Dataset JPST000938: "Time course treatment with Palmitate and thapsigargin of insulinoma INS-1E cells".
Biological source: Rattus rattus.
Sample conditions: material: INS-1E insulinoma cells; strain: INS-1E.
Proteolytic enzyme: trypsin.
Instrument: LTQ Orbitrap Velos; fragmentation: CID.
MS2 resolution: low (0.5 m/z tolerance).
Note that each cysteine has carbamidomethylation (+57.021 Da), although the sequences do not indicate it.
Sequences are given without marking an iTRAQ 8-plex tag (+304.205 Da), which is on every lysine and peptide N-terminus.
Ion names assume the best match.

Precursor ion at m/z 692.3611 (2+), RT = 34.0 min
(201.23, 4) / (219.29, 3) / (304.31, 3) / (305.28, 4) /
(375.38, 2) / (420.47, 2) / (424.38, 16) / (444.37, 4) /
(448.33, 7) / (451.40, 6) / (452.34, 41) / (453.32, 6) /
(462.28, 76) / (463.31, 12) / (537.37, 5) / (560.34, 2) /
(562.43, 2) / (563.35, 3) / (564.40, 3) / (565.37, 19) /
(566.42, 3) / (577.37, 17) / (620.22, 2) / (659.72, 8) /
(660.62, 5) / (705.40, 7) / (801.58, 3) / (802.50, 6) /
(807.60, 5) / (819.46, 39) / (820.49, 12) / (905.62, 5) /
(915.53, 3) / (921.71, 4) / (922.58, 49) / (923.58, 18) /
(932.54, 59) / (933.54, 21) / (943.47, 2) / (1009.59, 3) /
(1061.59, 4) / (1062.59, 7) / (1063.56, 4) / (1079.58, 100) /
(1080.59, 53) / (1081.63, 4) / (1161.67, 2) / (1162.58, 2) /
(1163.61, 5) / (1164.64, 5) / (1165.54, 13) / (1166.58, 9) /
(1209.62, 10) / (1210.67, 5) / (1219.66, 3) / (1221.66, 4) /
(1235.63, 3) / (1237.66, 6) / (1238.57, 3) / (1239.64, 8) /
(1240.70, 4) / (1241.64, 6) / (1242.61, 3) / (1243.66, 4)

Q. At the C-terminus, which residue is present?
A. Arginine (R).

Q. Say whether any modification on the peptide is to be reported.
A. No, nothing to report.

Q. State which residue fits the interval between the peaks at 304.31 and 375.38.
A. They sit 71.07 apart, and that matches alanine (A) (residue mass 71.04).

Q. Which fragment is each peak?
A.
304.31,y2
375.38,y3
424.38,a1
444.37,y4-H2O
452.34,b1
453.32,b1 M+1
462.28,y4
463.31,y4 M+1
537.37,a2
560.34,y5-NH3
565.37,b2
566.42,b2 M+1
577.37,y5
705.40,y6
807.60,b4
819.46,y7
820.49,y7 M+1
905.62,b5-NH3
915.53,y8-NH3
922.58,b5
923.58,b5 M+1
932.54,y8
933.54,y8 M+1
1009.59,b6
1062.59,b7-H2O
1209.62,b8
1210.67,b8 M+1

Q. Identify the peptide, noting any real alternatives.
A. FINQDSAER
Confidence in the match: secure, 99%

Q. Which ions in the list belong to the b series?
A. b1, b2, b4, b5, b6 and b8.

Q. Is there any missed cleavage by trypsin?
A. Zero.